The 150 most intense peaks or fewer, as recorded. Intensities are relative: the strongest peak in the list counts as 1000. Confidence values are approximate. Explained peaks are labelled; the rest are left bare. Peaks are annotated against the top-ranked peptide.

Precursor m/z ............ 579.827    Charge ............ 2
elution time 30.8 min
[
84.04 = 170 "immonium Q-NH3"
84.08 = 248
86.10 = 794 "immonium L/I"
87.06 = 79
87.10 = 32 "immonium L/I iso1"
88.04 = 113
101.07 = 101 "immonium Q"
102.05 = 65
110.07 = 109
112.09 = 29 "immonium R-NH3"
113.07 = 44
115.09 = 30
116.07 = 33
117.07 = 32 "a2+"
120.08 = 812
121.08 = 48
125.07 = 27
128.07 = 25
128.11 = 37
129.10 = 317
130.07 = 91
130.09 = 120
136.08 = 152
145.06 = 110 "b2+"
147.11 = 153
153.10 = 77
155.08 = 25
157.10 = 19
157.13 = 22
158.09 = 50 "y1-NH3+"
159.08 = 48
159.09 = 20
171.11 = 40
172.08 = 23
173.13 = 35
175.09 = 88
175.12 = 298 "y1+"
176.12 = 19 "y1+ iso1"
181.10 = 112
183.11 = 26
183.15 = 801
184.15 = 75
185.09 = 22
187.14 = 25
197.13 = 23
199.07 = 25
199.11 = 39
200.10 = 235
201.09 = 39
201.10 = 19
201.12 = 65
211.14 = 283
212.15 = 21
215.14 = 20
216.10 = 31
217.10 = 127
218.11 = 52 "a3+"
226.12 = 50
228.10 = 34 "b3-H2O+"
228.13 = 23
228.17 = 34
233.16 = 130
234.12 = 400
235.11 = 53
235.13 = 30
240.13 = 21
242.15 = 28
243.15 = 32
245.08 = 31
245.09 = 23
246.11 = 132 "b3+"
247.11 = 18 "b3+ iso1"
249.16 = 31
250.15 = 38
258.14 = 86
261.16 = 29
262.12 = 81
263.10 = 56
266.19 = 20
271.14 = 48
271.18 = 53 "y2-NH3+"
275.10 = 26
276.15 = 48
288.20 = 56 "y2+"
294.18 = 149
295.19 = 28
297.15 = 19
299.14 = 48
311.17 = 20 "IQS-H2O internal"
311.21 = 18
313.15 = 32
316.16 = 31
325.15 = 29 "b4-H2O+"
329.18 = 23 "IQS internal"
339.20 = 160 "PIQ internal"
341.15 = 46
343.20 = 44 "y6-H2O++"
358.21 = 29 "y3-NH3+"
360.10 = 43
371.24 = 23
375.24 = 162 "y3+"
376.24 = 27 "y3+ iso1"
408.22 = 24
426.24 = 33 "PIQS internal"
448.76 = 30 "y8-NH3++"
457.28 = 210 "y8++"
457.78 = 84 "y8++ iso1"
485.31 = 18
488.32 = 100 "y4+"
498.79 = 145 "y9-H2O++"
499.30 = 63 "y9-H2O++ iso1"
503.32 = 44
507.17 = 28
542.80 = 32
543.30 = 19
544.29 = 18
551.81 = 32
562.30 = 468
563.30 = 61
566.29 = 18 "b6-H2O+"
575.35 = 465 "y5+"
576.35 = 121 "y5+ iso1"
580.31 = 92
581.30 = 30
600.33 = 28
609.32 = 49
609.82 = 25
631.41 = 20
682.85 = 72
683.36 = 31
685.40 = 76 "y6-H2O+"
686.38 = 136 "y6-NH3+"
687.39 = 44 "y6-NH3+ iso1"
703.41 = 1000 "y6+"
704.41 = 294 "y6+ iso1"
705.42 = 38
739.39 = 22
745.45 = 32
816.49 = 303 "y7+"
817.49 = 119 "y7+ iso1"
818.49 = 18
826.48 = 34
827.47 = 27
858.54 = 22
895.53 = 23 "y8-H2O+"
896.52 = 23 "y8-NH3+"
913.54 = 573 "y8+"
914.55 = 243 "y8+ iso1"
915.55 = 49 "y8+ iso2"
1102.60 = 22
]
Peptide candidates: {"SGTPIQSISLR": "99%"}
Molecular formula: C49H87N15O17
Share of listed intensity explained: 45%
Organism: Saccharomyces cerevisiae
Observed mass: 1157.639 Da
Specificity: one end was not made by the enzyme
Order taken from the database: S1-G2

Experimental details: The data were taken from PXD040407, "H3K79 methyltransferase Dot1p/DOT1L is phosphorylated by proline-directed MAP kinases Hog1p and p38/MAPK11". Sampled organism(s): Saccharomyces cerevisiae. Peptides analysed by nano-LC-MS/MS with HCD on an Orbitrap (Q Exactive). Recorded for this sample: material: purified Dot1p protein (gel band). Protein digestion was performed with trypsin. Instrument used: Q Exactive HF.